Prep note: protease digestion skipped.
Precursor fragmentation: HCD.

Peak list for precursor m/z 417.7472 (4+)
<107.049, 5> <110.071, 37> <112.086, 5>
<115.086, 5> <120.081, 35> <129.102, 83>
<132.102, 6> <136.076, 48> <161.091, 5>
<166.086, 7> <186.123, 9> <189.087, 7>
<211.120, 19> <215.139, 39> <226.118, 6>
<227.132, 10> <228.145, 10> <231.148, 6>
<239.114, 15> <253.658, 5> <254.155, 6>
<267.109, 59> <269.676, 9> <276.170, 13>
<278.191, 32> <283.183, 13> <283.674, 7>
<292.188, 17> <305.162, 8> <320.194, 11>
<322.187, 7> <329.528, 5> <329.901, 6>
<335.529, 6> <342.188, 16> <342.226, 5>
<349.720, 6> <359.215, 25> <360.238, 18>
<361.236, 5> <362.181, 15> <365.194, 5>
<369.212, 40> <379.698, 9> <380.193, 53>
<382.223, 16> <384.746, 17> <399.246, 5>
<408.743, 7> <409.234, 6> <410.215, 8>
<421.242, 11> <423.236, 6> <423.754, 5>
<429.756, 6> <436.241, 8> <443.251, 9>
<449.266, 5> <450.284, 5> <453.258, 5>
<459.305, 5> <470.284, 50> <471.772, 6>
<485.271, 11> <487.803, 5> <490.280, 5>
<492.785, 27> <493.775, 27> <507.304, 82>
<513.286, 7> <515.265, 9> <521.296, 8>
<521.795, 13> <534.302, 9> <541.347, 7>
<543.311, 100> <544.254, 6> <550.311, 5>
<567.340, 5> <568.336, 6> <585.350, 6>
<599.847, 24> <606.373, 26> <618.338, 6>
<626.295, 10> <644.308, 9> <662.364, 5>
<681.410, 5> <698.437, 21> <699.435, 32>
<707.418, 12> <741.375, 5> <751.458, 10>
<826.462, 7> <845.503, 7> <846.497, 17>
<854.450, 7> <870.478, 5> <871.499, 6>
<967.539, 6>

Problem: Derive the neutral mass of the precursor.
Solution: Neutral mass: 1666.960 Da; formula: (m/z − 1.00728) × 4.

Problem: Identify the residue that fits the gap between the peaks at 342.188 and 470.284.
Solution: The two peaks differ by 128.096; this matches lysine (K), residue mass 128.095.

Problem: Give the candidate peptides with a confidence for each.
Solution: ARNKLTSEARGRIPV
How sure: 99%
Runners-up: none

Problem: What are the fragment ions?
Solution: immonium R-NH3 112.086, b2-NH3 211.120, y2 215.139, b4-NH3²⁺ 227.132, b2 228.145, b5-H2O²⁺ 283.183, b5-NH3²⁺ 283.674, b5²⁺ 292.188, b3 342.188, y7²⁺ 384.746, RNK internal 399.246, y8²⁺ 449.266, b4-NH3 453.258, b4 470.284, y9²⁺ 492.785, y10-H2O²⁺ 534.302, y5 541.347, y10²⁺ 543.311, y11²⁺ 599.847, b12-NH3²⁺ 662.364, y7-NH3 751.458, y9-NH3 967.539
Apparently also in the isolation window: HEIYTVGKRF/3 at m/z 417.23, with y1 166.086, b2 267.109, y2 322.187, b3 380.193, y3 450.284, y4 507.304, y5 606.373, b5 644.308, y6 707.418, y7 870.478